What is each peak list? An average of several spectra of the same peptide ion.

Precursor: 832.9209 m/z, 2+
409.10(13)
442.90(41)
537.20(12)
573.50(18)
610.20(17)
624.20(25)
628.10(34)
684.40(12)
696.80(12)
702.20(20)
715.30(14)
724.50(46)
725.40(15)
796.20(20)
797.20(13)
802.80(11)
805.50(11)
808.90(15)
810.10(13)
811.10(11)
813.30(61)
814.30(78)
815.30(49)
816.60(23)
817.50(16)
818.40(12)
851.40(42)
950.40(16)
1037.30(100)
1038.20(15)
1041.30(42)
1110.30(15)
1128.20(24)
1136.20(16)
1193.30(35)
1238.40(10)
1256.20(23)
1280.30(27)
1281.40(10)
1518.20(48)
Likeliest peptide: GIDVSGVSVNLSQMMK
Match probability: 99%
Competing matches: n/a
Monoisotopic mass: 1663.8273 Da | Share of listed intensity explained: 63% | Protein match: Dihydrolipoyl dehydrogenase, mitochondrial (dld1, O00087) | Protein positions: 113-128 | Order not shown by the fragments: G1-V4, N10-L11, M14-K16
Fragment matches:
ion	m/z
y3	409.10
y4	537.20
b7-H2O	610.20
y5	624.20
b7	628.10
b8	715.30
b9-H2O	796.20
b9-H2O isotope	797.20
b9	814.30
b9 isotope	815.30
y7	851.40
y8	950.40
y9	1037.30
y9 isotope	1038.20
b11	1041.30
b12-H2O	1110.30
b12	1128.20
y10	1136.20
y11	1193.30
b13-H2O	1238.40
b13	1256.20
y12	1280.30
y12 isotope	1281.40

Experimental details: Organism of origin: Schizosaccharomyces pombe. The fragmentation method was CID. MS2 resolution: low (0.5 m/z tolerance).